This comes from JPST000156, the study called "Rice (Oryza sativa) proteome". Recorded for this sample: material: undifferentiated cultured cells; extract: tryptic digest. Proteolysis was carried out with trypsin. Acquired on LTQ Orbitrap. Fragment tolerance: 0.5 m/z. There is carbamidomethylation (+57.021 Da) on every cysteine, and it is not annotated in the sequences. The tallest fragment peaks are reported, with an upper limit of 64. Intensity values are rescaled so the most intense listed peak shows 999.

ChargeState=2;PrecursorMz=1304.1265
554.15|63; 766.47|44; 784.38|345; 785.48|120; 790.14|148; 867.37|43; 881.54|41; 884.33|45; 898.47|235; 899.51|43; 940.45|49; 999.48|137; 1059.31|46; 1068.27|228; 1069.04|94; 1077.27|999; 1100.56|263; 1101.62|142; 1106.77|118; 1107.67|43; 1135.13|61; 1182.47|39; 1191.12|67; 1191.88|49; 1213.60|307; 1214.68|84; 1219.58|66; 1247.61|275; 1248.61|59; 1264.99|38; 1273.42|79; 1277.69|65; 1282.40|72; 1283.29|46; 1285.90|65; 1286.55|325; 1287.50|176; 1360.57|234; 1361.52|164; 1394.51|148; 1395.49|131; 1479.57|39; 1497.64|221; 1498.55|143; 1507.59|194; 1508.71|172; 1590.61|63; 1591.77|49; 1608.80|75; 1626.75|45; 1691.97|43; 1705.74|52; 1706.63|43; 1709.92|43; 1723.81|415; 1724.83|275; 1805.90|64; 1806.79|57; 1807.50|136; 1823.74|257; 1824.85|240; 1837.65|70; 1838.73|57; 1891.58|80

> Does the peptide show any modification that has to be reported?
Nope.

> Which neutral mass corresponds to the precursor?
2606.238 Da, found by subtracting 1.00728 from the m/z and multiplying the difference by 2.

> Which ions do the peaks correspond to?
784.38	y6
898.47	y7
999.48	y8
1100.56	y9
1213.60	y10
1360.57	y11
1497.64	y12
1626.75	y13
1723.81	y14
1077.27	y18++
1191.12	y20++
884.33	b8
1247.61	b11
1709.92	b15
766.47	y6-H2O
1705.74	y14-H2O
867.37	b8-NH3
1691.97	b15-H2O
1805.90	b16-H2O
1219.58	a11
785.48	y6 13C
899.51	y7 13C
1101.62	y9 13C
1214.68	y10 13C
1248.61	b11 13C
1361.52	y11 13C
1498.55	y12 13C
1706.63	y14-H2O 13C
1724.83	y14 13C

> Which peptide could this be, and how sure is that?
IIIDSNNNPEHFLTTNPFYDSR [confident, 99%]

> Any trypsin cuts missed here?
It has none.